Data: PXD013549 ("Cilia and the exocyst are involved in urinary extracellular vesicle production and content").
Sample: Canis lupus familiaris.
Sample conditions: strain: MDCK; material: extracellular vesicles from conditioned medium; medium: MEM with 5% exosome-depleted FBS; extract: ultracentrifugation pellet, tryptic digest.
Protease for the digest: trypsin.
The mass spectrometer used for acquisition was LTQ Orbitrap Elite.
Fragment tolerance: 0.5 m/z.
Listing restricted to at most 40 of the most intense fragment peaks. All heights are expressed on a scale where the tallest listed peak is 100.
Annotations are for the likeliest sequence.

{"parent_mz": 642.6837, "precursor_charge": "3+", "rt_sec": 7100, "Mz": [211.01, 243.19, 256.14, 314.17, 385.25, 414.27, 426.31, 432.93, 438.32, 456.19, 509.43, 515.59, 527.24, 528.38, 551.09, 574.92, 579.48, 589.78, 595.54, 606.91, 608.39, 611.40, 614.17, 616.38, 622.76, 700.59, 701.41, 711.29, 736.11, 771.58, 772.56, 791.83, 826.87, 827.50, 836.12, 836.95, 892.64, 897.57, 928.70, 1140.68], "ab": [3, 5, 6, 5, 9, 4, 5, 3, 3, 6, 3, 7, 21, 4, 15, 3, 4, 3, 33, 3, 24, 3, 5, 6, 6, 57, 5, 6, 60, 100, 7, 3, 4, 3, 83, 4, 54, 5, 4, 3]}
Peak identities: 616.38 (y6+), 551.09 (y10++), 608.39 (y11++ +D), 700.59 (y13++ +IA), 736.11 (y14++ +A), 771.58 (y15++ +A), 836.12 (y16++ +E), 892.64 (y17++ +L), 595.54 (y17+++), 256.14 (b3+ +AAL), 385.25 (b4+ +E), 456.19 (b5+ +A), 527.24 (b6+ +A), 711.29 (b8+ +IA), 897.57 (b10+ +DA), 438.32 (b5-H2O+), 528.38 (b6+ isotope)
Likeliest peptide: AALEAAIADAEQRGELAVK (confidence 0.99)
PTMs: none | Chemical formula: C82H140N24O29 | Matched intensity: 84% | Backbone bonds with an ion: 9 of 18 | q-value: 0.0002 | From protein: Keratin, type II cytoskeletal 8 (KRT8, A0A8C0TLW9) | Position in protein: 337-355 | Species: Canis lupus | Precursor neutral mass: 1925.029 Da